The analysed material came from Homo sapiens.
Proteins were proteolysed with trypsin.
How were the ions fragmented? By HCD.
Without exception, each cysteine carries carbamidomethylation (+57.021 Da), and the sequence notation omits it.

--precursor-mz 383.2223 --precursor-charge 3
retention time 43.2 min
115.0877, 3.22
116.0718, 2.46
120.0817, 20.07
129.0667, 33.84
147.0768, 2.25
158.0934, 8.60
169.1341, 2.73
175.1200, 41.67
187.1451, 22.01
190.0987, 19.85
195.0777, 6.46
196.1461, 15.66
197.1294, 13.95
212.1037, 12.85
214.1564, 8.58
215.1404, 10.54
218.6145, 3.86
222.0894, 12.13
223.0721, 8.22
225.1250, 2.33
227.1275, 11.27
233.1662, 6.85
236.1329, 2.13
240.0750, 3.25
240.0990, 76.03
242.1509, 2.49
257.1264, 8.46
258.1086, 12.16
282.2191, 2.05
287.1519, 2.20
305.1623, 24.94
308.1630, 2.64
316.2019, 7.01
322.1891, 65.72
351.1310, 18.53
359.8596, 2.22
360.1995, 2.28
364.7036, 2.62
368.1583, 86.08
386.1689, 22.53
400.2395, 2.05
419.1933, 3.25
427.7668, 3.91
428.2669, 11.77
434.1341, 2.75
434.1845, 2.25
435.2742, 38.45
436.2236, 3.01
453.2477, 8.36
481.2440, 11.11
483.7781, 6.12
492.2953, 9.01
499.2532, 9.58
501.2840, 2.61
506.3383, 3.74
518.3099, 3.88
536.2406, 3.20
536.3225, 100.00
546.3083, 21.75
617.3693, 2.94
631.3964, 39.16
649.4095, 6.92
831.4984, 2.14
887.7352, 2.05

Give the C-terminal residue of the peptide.
Arginine (R)

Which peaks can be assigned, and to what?
y4 at 536.3225 | b3-H2O at 368.1583 | b2-H2O at 240.0990 | y2 at 322.1891 | y1 at 175.1200 | y5-H2O at 631.3964 | y3 at 435.2742 | y2-NH3 at 305.1623 | b3 at 386.1689 | int. LT-CO at 187.1451 | imm. F at 120.0817 | int. LT-H2O at 197.1294 | b2 at 258.1086 | b4-H2O at 481.2440 | int. LT at 215.1404 | b4 at 499.2532 | y1-NH3 at 158.0934 | int. QI-CO at 214.1564 | int. QQ at 257.1264 | y5-H2O^2+ at 316.2019 | y5 at 649.4095 | y4-H2O at 518.3099 | int. QI at 242.1509

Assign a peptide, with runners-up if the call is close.
EQQILTLFR - near certain